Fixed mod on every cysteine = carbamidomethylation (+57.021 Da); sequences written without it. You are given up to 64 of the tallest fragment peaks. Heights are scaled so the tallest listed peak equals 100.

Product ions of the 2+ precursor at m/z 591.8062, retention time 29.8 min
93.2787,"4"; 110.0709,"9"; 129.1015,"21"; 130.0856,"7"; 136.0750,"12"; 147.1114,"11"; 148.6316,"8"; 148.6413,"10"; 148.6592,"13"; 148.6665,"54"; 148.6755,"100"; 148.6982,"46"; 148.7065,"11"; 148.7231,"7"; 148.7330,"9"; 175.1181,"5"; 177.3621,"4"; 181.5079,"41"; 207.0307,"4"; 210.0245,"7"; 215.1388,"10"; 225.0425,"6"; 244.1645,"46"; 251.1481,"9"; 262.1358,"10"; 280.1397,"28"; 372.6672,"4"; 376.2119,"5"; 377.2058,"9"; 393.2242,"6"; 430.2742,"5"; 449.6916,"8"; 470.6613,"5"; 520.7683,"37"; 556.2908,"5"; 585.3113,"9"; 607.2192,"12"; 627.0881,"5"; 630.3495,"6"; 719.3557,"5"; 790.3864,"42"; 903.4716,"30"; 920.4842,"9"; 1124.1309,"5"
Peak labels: y1 +R at 175.1181, y4 +AAL at 430.2742, y6 +AE at 630.3495, y7 +C at 790.3864, y8 +L at 903.4716, y9(2+) +H at 520.7683, y10(2+) +A at 556.2908, b3 +AAH at 280.1397, b4 +L at 393.2242, imm H at 110.0709
Best candidate: AAHLCAEAALR (99%)
Molecular formula: C49H83N17O15S | Monoisotopic mass: 1181.5975 Da | Bonds covered: 7 of 10 | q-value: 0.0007 | Taxon: Homo sapiens | Measured neutral mass: 1181.598 Da | Residues whose order the peaks leave open: A6-E7, A8-L10

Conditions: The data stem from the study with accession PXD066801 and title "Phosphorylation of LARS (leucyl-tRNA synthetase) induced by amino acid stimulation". Organism of origin: Homo sapiens. Experimental condition: strain: HEK293T; material: cells; genotype: overexpression of FLAG-tagged LARS; extract: anti-FLAG affinity purification, in-gel digest of LARS band. The protein sample was treated with trypsin for digestion. Instrument | Orbitrap Eclipse.